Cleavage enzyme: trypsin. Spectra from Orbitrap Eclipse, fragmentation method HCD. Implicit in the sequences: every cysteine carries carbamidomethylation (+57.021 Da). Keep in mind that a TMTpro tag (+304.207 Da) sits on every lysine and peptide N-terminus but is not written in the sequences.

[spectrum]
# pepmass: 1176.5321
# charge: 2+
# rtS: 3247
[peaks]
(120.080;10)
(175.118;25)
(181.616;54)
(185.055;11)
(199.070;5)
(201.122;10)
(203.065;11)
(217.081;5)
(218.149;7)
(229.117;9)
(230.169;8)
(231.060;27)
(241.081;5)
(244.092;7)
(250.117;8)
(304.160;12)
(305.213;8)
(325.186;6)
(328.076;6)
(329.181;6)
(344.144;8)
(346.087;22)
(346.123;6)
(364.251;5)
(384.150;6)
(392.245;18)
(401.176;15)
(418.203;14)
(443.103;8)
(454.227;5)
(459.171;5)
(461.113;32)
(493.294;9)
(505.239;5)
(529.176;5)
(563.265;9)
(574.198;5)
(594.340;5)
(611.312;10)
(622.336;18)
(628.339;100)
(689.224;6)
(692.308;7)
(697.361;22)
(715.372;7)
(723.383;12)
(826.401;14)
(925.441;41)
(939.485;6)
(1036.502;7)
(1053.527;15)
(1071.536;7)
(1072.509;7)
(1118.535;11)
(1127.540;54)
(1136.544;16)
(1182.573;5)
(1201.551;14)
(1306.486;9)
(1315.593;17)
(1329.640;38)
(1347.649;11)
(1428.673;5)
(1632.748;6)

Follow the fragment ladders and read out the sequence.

Since the precursor at m/z 1176.5321 has charge 2+, its neutral mass is 2351.050 Da.

y ions read from the C-terminal end; the starting point is water plus a proton (19.018):
y1 175.118: +156.100 = R
y2 304.160: +129.042 = E
y3 418.203: +114.043 = N
y5 628.339: +210.136 = possibly L/I + P (order not shown)
Gap from the last y ion to MH+: 1723.72 = a gap of unknown composition

With a proton (1.007) as the starting point, the b ladder from the N-terminus reads:
b1 392.245: +391.238 = S with the terminal +304.21
b2 493.294: +101.049 = T
b3 622.336: +129.042 = E
b4 723.383: +101.047 = T
b6 925.441: +202.058 = possibly A + M, or D + S (order not shown)
b7 1072.509: +147.068 = F
b8 1201.551: +129.042 = E
b9 1315.593: +114.042 = N
b10 1428.673: +113.080 = L/I

From b 1428.673, y 628.339 and the neutral mass: 296.05 = a gap of unknown composition

From these steps alone: STET[gap 202.058]FENL[gap 296.05][gap 210.136]NER. L is written for L/I.

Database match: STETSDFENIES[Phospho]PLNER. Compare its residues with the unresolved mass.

202.058 = SD (calculated 202.059)
296.05 = ES[Phospho] (calculated 296.041)
210.136 = PL (calculated 210.137)
The whole peptide comes to 2351.049 Da, against 2351.050 measured.

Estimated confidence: 0.99
Identified fragments: 628.339 (y5), 1127.540 (prec-H3PO4++), 925.441 (b6), 1329.640 (y11-H3PO4), 175.118 (y1), 697.361 (y6-H3PO4), 392.245 (b1), 622.336 (b3), 1315.593 (b9), 1053.527 (y9-H3PO4), 401.176 (y3-NH3), 826.401 (y7-H3PO4), 418.203 (y3), 1201.551 (b8), 304.160 (y2), 723.383 (b4), 185.055 (int. SD-H2O), 203.065 (int. SD), 611.312 (y5-NH3), 120.080 (F immonium), 493.294 (b2), 305.213 (whole tag), 1072.509 (b7), 244.092 (int. EN), 939.485 (y8-H3PO4), 1632.748 (y14-H3PO4), 325.186 (int. PLN), 1182.573 (y10-H3PO4), 594.340 (a3), 364.251 (a1), 454.227 (int. PLNE), 1428.673 (b10)